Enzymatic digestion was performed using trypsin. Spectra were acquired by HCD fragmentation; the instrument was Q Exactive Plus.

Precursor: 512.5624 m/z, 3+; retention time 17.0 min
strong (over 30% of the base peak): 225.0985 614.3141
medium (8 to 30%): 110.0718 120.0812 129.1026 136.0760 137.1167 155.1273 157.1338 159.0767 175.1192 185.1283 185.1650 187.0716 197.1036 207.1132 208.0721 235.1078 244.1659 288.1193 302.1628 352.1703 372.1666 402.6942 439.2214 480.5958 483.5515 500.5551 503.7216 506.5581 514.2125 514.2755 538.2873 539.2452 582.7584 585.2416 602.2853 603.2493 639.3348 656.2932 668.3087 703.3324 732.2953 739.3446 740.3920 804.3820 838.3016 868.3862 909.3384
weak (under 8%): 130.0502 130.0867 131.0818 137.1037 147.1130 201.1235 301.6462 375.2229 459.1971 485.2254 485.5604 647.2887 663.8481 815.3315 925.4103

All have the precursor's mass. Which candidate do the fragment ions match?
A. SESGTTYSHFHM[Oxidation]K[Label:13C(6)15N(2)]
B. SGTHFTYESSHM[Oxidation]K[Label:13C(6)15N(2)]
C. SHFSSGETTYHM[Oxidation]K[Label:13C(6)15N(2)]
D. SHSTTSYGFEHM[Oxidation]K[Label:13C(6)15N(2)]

C, that is, SHFSSGETTYHM[Oxidation]K[Label:13C(6)15N(2)].

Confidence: very strong, 99%
Peaks accounted for:
ion	m/z
immonium H	110.0718
immonium F	120.0812
immonium Y	136.0760
y1-H2O	137.1167
y1	155.1273
int. GE-CO	159.0767
int. GE	187.0716
a2	197.1036
int. FS-CO	207.1132
b2	225.0985
int. FS	235.1078
int. GET	288.1193
y4^2	301.6462
y2	302.1628
y5^2	352.1703
b3	372.1666
y3-CH4SO	375.2229
y6^2	402.6942
y3	439.2214
b4	459.1971
y12^3	483.5515
parent-H2O^3	506.5581
y4-CH4SO	538.2873
y9^2	539.2452
y10^2	582.7584
b6-H2O	585.2416
y4	602.2853
b6	603.2493
y5-CH4SO	639.3348
y11-H2O^2	647.2887
y11^2	656.2932
y5	703.3324
b7	732.2953
y6	804.3820
b8-H2O	815.3315